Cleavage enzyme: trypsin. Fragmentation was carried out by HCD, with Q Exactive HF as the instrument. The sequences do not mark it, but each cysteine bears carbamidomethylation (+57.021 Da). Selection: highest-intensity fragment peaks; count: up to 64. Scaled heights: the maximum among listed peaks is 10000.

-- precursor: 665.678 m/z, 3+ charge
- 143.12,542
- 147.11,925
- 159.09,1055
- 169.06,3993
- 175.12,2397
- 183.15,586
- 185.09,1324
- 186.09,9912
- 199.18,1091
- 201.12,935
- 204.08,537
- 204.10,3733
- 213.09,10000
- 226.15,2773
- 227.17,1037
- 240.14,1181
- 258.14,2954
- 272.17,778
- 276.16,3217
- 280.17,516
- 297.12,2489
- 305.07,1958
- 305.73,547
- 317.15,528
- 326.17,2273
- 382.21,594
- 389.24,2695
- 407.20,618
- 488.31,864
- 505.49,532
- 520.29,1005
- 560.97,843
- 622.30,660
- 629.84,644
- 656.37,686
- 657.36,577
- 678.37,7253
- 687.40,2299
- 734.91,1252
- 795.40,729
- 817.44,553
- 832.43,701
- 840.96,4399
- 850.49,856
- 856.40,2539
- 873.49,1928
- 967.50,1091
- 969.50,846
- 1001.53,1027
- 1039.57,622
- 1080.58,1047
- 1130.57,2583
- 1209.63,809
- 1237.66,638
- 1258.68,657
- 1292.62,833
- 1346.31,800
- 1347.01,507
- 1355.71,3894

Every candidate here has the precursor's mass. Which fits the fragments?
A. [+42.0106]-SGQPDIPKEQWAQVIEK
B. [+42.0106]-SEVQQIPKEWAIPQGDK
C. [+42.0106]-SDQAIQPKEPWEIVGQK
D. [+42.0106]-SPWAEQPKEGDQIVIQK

[+42.0106]-SGQPDIPKEQWAQVIEK, listed as A. b and y ions matched: 14 for A, 2 for B, 2 for C and 1 for D.

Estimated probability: 99%
Peak assignments: y1 = 147.11; immonium W = 159.09; b2-H2O = 169.06; int PD-CO = 185.09; int GQ = 186.09; int PD = 213.09; int PK = 226.15; y2-H2O = 258.14; y2 = 276.16; b3-H2O = 297.12; int PDI = 326.17; y3 = 389.24; y4 = 488.31; y14+++ = 560.97; y10++ = 629.84; y11++ = 678.37; y6 = 687.40; y12++ = 734.91; b14-NH3++ = 795.40; y14-NH3++ = 832.43; y14++ = 840.96; y7 = 873.49; y8 = 1001.53; y9 = 1130.57; y10 = 1258.68; y11 = 1355.71